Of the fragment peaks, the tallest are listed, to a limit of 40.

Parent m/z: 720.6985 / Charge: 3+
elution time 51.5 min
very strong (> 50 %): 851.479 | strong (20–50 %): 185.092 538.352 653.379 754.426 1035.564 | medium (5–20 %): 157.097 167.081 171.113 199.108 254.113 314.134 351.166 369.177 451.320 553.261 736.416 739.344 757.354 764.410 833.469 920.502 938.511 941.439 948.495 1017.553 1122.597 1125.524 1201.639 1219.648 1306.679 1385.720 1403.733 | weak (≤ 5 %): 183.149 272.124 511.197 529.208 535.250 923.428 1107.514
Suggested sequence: MGPSSSPIPSPSPSPTDSK(+304.21), probability 0.99
Modifications: a TMTpro tag on K19 | Molecular formula: C86[13C]7H151N21[15N]2O33S | Calculated mass: 2159.0741 Da | Error: -0.2 ppm | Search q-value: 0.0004 | Species: Rattus norvegicus | Measured neutral mass: 2159.074 Da
Peak identities: 157.10: internal-PS-CO, 167.08: internal-PS-H2O, 171.11: internal-PT-CO, 185.09: internal-PS, 199.11: internal-PT, 254.11: internal-PSS-H2O, 272.12: internal-PSS, 314.13: internal-PTD, 369.18: internal-PSPS, 451.32: y1, 529.21: b6-H2O, 538.35: y2, 553.26: internal-PSPSPS, 653.38: y3, 736.42: y4-H2O, 739.34: b8-H2O, 754.43: y4, 757.35: b8, 833.47: y5-H2O, 851.48: y5, 920.50: y6-H2O, 923.43: b10-H2O, 938.51: y6, 941.44: b10, 1017.55: y7-H2O, 1035.56: y7, 1107.51: b12-H2O, 1122.60: y8, 1125.52: b12, 1201.64: y9-H2O, 1219.65: y9, 1306.68: y10, 1385.72: y11-H2O, 1403.73: y11

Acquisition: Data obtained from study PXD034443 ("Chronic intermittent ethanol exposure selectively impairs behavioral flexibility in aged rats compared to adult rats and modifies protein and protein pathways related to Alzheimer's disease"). Sample: Rattus norvegicus. Digestion: trypsin. Acquisition was done on Q Exactive HF.